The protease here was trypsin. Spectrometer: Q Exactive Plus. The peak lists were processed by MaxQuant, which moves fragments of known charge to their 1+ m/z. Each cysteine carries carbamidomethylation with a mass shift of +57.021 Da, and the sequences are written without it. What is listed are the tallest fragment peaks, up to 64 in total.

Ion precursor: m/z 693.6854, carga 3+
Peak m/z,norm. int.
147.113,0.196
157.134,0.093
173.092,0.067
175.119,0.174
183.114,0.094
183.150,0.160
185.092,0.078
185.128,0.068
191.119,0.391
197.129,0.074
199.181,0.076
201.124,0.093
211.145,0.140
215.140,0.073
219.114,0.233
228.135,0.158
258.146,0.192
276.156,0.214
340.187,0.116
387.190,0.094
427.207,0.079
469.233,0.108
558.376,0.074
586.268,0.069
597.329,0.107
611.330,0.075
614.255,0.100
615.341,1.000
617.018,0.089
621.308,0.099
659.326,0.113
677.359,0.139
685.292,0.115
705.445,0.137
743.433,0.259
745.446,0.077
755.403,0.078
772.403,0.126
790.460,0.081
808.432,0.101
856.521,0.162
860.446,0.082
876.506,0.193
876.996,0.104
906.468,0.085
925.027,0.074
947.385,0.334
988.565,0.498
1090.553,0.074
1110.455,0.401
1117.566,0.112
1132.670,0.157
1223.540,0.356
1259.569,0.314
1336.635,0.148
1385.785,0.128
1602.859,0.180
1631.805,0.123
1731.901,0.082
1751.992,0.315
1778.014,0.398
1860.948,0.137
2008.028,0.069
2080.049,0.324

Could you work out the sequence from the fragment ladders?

The precursor appears at m/z 693.6854 with charge 3+; its neutral mass is 2078.034 Da.

Take water plus a proton (19.018) as the start and read the y series from the C-terminus:
y1 147.113: +128.095 = K
y2 276.156: +129.043 = E
y? 615.341: +339.185 = a gap (residues unknown)
y? 743.433: +128.092 = K
y? 856.521: +113.088 = L/I
y? 1132.670: +276.149 = a gap that may be L/I + Y (this step gives no order)
y? 1602.859: +470.189 = a gap (residues unknown)
y? 1731.901: +129.042 = E
y? 1860.948: +129.047 = E
y? 2008.028: +147.080 = F
Gap between the last y ion and the whole peptide (MH+): 71.01 = A

b ions in order from the N-terminus, measured from a proton (1.007):
b2 219.114: +218.107 = a gap that may be A + F (this step gives no order)
b? 614.255: +395.141 = a gap (residues unknown)
b? 685.292: +71.037 = A
b? 947.385: +262.093 = a gap that may be D + F, or M + M (this step gives no order)
b? 1110.455: +163.070 = Y
b? 1223.540: +113.085 = L/I
b? 1336.635: +113.095 = L/I

b 614.255 plus y 1602.859 differs from the neutral mass plus two protons by 137.07 = H

So far the sequence reads AFEEHA(262.093 Da)YLLK(339.185 Da)EK, with masses in place of the unread parts. Read L as L or I.

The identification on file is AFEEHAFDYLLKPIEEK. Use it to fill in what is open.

FD accounts for the 262.093 gap (calc. 262.095).
PIE accounts for the 339.185 gap (calc. 339.179).
The peptide's calculated mass is 2078.036 Da.

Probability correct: 99%
Assignments:
y1+: 147.11
internal PI-CO: 183.15
a2+: 191.12
internal PI: 211.15
b2+: 219.11
y2-H2O+: 258.15
y2+: 276.16
internal PIE: 340.19
y3-H2O+: 387.19
internal PIEE: 469.23
a5+: 586.27
y5-H2O+: 597.33
b5+: 614.26
y5+: 615.34
b6+: 685.29
y6+: 743.43
y7+: 856.52
b8+: 947.39
b9+: 1110.46
y9+: 1132.67
b10+: 1223.54
b11+: 1336.64
y13+: 1602.86
y14+: 1731.90
y15+: 1860.95
y16+: 2008.03